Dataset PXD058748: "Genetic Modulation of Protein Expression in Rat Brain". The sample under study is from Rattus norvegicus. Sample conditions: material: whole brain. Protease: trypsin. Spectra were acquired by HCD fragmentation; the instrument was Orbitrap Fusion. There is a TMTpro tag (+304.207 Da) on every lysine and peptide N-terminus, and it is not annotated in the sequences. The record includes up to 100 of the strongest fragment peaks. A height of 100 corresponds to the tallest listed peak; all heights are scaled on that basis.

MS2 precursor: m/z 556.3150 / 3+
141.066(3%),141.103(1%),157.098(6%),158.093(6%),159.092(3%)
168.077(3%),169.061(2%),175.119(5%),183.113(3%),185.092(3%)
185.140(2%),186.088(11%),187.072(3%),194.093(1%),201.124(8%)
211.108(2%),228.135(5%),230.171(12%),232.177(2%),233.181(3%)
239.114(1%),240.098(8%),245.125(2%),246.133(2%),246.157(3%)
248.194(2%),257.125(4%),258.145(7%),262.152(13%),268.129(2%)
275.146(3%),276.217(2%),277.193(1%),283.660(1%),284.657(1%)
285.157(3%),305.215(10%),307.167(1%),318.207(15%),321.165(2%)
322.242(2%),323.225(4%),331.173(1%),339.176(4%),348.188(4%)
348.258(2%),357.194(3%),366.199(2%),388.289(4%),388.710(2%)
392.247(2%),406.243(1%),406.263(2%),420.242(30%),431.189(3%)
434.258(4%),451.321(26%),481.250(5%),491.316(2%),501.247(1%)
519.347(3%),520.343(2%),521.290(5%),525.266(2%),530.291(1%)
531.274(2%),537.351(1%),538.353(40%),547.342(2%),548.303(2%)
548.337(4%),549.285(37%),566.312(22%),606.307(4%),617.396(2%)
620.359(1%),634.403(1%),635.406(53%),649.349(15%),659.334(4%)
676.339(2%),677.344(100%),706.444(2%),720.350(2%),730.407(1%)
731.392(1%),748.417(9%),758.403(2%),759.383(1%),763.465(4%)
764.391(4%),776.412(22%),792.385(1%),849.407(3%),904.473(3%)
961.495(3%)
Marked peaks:
* 157.098 = PS-CO internal
* 158.093 = QG-CO internal
* 185.092 = PS internal
* 186.088 = QG internal
* 228.135 = QV internal
* 257.125 = QGA internal
* 285.157 = VQG internal
* 305.215 = intact tag
* 318.207 = y3 2+
* 392.247 = a1
* 420.242 = b1
* 451.321 = y1
* 520.343 = y2-H2O
* 521.290 = a2
* 531.274 = b2-H2O
* 538.353 = y2
* 549.285 = b2
* 617.396 = y3-H2O
* 635.406 = y3
* 649.349 = a3
* 659.334 = b3-H2O
* 677.344 = b3
* 706.444 = y4
* 748.417 = a4
* 758.403 = b4-H2O
* 759.383 = b4-NH3
* 763.465 = y5
* 776.412 = b4
* 904.473 = b5
* 961.495 = b6
Plausible peptides:
1. DEQVQGAPSK [0.99]
Mods: only the fixed ones; Theoretical neutral mass: 1665.9183 Da; Precursor error: +2.9 ppm; Share of listed intensity explained: 67%; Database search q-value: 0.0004; Species: Rattus norvegicus